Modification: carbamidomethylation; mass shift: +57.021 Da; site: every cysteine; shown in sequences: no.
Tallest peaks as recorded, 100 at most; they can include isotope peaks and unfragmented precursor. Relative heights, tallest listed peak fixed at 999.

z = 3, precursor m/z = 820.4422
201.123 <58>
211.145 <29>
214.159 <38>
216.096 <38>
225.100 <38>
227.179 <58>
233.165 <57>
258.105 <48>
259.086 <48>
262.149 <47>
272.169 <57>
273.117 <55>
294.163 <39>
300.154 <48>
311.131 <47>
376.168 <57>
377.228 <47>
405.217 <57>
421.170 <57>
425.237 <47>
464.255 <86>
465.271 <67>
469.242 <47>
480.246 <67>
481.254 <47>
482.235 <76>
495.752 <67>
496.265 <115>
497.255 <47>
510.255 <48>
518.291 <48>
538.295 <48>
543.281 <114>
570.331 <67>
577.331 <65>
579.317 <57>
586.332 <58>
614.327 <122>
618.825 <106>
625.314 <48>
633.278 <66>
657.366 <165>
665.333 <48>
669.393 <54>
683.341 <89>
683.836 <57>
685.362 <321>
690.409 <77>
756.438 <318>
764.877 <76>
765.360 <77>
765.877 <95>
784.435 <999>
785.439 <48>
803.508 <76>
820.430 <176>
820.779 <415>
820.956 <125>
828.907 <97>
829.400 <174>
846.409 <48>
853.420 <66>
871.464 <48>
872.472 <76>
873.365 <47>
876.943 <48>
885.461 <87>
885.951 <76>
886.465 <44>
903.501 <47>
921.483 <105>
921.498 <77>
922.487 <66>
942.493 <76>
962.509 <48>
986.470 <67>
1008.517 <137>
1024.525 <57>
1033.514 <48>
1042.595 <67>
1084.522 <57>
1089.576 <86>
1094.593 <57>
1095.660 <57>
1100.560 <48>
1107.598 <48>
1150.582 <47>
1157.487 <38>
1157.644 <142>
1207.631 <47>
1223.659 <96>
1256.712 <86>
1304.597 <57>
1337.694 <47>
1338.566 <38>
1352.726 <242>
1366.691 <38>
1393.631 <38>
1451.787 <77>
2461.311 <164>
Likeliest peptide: DRGTLAAVHSVEEYQLLLSMVK
Probability correct: 0.99
Next best: none
PTMs: none | Formula: C108H179N29O34S | Matched intensity: 49% | Cleavages seen: 16 of 21 | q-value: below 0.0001
Fragment ions:
- 201.123: internal LS
- 225.100: internal HS
- 377.228: y3
- 405.217: internal YQL
- 421.170: internal EYQ
- 464.255: y4
- 495.752: b10-H2O++
- 543.281: b5
- 577.331: y5
- 586.332: a6
- 614.327: b6
- 618.825: b12++
- 657.366: a7
- 683.341: b13++
- 685.362: b7
- 690.409: y6
- 756.438: a8
- 764.877: b14++
- 784.435: b8
- 785.439: b8 13C
- 803.508: y7
- 828.907: b15++
- 876.943: b16-NH3++
- 885.461: b16++
- 903.501: b9-H2O
- 921.483: b9
- 922.487: b9 13C
- 1008.517: b10
- 1033.514: b19-NH3++
- 1089.576: b11-H2O
- 1094.593: y20++
- 1107.598: b11
- 1223.659: y10
- 1352.726: y11
- 1451.787: y12

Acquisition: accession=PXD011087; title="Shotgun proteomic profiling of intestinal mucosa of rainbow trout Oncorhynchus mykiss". Sample: Oncorhynchus mykiss. Proteins were proteolysed with trypsin. Tandem mass spectra were obtained on TripleTOF 5600.